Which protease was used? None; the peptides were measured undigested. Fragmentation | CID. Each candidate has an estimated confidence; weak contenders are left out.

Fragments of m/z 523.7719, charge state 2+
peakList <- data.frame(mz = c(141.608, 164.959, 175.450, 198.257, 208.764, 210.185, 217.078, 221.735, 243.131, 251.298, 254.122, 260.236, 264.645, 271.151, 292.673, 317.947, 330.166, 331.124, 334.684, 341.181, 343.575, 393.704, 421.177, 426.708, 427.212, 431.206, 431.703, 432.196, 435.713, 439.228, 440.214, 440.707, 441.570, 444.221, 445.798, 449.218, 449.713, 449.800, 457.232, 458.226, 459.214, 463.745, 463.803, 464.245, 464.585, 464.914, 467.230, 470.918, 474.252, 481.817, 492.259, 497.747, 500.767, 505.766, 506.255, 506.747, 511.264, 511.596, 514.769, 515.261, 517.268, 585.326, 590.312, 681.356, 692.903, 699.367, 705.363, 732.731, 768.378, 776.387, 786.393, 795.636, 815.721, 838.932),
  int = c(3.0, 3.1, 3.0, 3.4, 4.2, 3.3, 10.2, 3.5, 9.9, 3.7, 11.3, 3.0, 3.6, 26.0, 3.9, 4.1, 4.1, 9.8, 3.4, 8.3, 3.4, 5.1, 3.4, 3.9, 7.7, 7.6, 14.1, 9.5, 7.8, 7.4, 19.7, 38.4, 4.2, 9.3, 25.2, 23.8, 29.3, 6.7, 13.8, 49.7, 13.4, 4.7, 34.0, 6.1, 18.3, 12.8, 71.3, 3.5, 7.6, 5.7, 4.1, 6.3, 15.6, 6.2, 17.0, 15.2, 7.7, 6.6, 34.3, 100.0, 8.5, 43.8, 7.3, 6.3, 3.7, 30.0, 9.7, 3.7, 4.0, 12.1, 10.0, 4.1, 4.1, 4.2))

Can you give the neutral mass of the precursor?
Result 1045.529 Da; calc: (m/z − 1.00728) × 2.

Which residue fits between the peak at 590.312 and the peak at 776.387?
gap=186.075; residue=tryptophan (W); residue mass=186.079

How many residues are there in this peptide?
Number of residues: 8.

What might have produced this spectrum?
- NRWKNSEL 99%

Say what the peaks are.
590.312 [y5], 776.387 [y6], 271.151 [b2], 457.232 [b3], 585.326 [b4], 699.367 [b5], 786.393 [b6], 393.704 [b6(2+)], 458.226 [b7(2+)], 243.131 [y2-18], 330.166 [y3-18], 254.122 [b2-17], 439.228 [b3-18], 681.356 [b5-18], 341.181 [b5-18(2+)], 768.378 [b6-18], 449.218 [b7-18(2+)], 449.713 [b7-17(2+)], 514.769 [parent-18(2+)], 515.261 [parent-17(2+)], 331.124 [internal-NSE]